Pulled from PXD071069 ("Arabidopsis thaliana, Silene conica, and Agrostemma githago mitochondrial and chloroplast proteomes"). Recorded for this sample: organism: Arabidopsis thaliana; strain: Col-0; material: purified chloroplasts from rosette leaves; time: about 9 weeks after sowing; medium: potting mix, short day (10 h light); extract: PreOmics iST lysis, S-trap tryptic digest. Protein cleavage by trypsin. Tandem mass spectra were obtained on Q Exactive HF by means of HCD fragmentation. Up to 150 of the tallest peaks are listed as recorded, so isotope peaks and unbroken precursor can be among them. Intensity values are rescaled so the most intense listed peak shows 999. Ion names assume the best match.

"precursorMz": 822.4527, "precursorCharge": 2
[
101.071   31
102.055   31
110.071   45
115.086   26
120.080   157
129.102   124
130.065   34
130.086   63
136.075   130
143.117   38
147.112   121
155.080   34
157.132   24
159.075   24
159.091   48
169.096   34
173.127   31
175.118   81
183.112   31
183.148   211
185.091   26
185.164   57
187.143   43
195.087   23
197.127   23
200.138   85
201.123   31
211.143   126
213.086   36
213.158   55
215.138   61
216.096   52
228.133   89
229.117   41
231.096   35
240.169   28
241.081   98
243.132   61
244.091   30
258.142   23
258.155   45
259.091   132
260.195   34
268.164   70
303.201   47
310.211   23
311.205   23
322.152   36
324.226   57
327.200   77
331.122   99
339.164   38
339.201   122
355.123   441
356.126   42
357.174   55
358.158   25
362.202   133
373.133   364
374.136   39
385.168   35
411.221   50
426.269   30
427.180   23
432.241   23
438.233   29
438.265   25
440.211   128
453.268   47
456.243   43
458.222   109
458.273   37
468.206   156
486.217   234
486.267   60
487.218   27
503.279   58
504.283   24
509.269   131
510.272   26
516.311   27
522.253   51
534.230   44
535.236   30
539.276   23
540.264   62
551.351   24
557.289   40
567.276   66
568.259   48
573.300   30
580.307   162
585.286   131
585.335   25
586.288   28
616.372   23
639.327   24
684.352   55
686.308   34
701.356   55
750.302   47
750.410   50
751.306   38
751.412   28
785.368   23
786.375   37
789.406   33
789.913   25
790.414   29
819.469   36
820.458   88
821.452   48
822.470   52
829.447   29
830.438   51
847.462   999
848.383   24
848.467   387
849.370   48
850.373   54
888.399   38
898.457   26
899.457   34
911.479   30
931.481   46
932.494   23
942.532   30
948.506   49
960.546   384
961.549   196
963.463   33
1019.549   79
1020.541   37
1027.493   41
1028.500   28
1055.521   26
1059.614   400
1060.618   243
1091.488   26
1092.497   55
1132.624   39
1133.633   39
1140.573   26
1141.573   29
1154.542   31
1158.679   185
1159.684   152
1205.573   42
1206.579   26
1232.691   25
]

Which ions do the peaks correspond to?
y(8) = 847.462, b(3)-18 = 355.123, y(10) = 1059.614, y(8)+i = 848.467, y(9) = 960.546, b(3) = 373.133, y(10)+i = 1060.618, b(4) = 486.217, internal LP-28 = 183.148, y(9)+i = 961.549, y(11) = 1158.679, y(5) = 580.307, imm F = 120.080, b(4)-18 = 468.206, y(11)+i = 1159.684, y(3) = 362.202, b(2) = 259.091, y(4) = 509.269, b(5) = 585.286, internal LP = 211.143, y(1)-18 = 129.102, internal PGIA = 339.201, y(1) = 147.112, a(4) = 458.222, b(2)-18 = 241.081, internal NL = 228.133, internal NL-28 = 200.138, internal NLV = 327.200, internal LPG = 268.164, b(5)-18 = 567.276, y(1)-17 = 130.086, internal PGIAF = 486.267, internal LV-28 = 185.164, internal LV = 213.158, internal ENL = 357.174, b(6) = 684.352, y(8)-17 = 830.438, y(7) = 750.410, b(5)-17 = 568.259, internal ENLV = 456.243, b(3)-18+i = 356.126, a(5) = 557.289, b(3)+i = 374.136, internal ENL-18 = 339.164, a(2) = 231.096, internal PG = 155.080, a(1) = 102.055, imm Q = 101.071, internal PGIAFS = 573.300, internal EN = 244.091, internal NLVV = 426.269, y(9)-18 = 942.532, y(8)-18 = 829.447, b(5)+i = 586.288, y(7)+i = 751.412, b(4)+i = 487.218, y(4)+i = 510.272, y(2)-17 = 258.142, internal VLP = 310.211

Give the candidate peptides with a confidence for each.
EENLVVLPGIAFSQK (prob. 0.99)
Likely also present: TNDLAGDGTTTSVVLAQGFIAEGVK/3 at m/z 822.09, with b(2) = 216.096, y(3) = 303.201, b(3) = 331.122, y(4) = 432.241, y(5) = 503.279, y(9) = 948.506, y(10) = 1019.549, y(11) = 1132.624